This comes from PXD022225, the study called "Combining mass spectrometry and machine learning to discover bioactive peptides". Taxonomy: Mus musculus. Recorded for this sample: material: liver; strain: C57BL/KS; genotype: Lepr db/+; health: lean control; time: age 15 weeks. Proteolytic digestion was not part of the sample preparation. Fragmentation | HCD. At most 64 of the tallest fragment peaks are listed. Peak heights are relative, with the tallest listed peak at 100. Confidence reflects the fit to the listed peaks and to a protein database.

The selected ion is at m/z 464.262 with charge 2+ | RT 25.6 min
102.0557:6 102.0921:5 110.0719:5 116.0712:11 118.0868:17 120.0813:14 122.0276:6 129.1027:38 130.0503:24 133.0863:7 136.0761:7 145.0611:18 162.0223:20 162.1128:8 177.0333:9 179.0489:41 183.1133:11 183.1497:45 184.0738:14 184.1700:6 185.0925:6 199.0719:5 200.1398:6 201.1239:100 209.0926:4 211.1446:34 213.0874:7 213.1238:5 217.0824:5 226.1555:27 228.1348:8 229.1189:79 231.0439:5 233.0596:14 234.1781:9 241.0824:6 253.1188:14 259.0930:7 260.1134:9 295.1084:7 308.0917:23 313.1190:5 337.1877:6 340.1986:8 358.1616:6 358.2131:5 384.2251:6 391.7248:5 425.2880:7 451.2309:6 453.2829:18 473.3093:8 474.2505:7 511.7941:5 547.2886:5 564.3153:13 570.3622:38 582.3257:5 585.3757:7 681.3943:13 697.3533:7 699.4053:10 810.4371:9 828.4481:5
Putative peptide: VEEPKNLV
Estimated confidence: 99%
Mods: none
Molecular formula: C41H70N10O14
Monoisotopic mass: 926.5073 Da
Cleavages seen: 6 of 7
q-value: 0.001
Protein's organism: Mus musculus
Precursor neutral mass: 926.509 Da
Order not shown by the fragments: K5-N6
Peaks accounted for: y1 = 118.0868 | y4 = 473.3093 | y5 = 570.3622 | y6 = 699.4053 | y7 = 828.4481 | b2 = 229.1189 | b3 = 358.1616 | b6 = 697.3533 | b7 = 810.4371 | y6-H2O = 681.3943 | a2 = 201.1239 | int(PKN) = 340.1986 | int(PKNL) = 453.2829 | immonium E = 102.0557